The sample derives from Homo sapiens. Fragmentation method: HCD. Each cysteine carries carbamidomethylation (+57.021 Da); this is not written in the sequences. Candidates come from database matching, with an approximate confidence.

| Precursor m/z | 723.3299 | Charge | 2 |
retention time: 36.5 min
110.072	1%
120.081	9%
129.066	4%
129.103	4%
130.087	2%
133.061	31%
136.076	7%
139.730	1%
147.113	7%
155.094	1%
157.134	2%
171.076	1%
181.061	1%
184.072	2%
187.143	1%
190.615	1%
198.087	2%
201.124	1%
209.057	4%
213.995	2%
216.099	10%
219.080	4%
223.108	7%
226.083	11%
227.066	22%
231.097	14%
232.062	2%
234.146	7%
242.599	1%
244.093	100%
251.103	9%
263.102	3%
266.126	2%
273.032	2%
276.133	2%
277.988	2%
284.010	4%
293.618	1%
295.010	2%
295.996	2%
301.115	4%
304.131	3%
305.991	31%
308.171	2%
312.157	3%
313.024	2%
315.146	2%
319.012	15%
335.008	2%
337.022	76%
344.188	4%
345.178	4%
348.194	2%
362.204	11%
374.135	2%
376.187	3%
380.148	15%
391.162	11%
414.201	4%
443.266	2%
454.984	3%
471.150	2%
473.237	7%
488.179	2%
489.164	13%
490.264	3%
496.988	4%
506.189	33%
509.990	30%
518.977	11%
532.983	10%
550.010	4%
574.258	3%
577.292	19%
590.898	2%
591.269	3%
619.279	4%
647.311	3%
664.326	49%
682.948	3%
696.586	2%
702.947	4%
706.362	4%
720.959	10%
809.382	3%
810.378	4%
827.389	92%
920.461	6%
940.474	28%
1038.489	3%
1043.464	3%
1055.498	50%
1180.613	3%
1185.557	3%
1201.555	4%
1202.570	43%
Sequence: DQFDIYSSQQSK
Posterior probability: 99%
Modified residues: none
Monoisotopic mass: 1444.6470 Da
Precursor mass error: -1.2 ppm
Share of listed intensity explained: 62%
Backbone bonds with an ion: 10 of 11
Protein match: UPF0461 protein C5orf24 (C5orf24, Q7Z6I8)
Location: 30-41
Species: Homo sapiens
Precursor neutral mass: 1444.645 Da
Annotated peaks:
147.113	y1
234.146	y2
362.204	y3
490.264	y4
577.292	y5
664.326	y6
827.389	y7
414.201	y7 2+
940.474	y8
1055.498	y9
1202.570	y10
244.093	b2
391.162	b3
506.189	b4
619.279	b5
129.103	y1-H2O
130.087	y1-NH3
344.188	y3-H2O
345.178	y3-NH3
473.237	y4-NH3
647.311	y6-NH3
809.382	y7-H2O
1038.489	y9-NH3
1185.557	y10-NH3
226.083	b2-H2O
227.066	b2-NH3
374.135	b3-NH3
488.179	b4-H2O
489.164	b4-NH3
216.099	a2
223.108	internal-YS-CO
251.103	internal-YS
263.102	internal-FD
276.133	internal-QF
376.187	internal-FDI
120.081	imm(F)
136.076	imm(Y)